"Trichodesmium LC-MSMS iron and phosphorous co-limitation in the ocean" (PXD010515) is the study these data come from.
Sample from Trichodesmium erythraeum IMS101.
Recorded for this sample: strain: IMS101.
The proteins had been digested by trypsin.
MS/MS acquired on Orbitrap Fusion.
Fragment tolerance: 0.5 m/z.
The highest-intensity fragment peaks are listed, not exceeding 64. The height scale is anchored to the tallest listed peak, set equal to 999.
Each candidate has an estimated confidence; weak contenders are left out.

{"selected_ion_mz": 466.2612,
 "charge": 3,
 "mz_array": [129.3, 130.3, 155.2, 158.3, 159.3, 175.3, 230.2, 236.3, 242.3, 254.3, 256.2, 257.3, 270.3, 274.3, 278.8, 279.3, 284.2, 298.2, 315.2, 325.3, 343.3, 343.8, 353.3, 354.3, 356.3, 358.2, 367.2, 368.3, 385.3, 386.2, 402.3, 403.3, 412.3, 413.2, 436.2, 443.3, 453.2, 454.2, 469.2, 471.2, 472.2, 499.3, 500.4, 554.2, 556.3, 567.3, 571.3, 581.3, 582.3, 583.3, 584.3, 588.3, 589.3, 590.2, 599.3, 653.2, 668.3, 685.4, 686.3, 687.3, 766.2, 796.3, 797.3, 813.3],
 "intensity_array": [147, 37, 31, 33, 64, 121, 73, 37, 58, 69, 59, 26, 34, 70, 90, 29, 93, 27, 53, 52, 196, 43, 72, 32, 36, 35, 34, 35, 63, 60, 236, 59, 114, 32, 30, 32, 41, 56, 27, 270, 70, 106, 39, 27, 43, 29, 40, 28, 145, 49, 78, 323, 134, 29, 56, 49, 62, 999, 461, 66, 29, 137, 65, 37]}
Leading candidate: LKNDIQPWQVR (very high, 99%)
Mods: none
Theoretical neutral mass: 1395.7623 Da
From protein: Photosystem II CP43 reaction center protein (psbC, Q118V6)
Position in protein: 366-376
Species: Trichodesmium erythraeum
Fragment ions: 175.3 = y(1), 242.3 = b(2), 343.3 = y(5)++, 356.3 = b(3), 402.3 = y(3), 403.3 = y(3) M+1, 453.2 = b(4)-H2O, 454.2 = b(4)-NH3, 471.2 = b(4), 472.2 = b(4) M+1, 571.3 = y(4)-NH3, 584.3 = b(5), 588.3 = y(4), 589.3 = y(4) M+1, 685.4 = y(5), 686.3 = y(5) M+1, 796.3 = y(6)-NH3, 797.3 = y(6)-NH3 M+1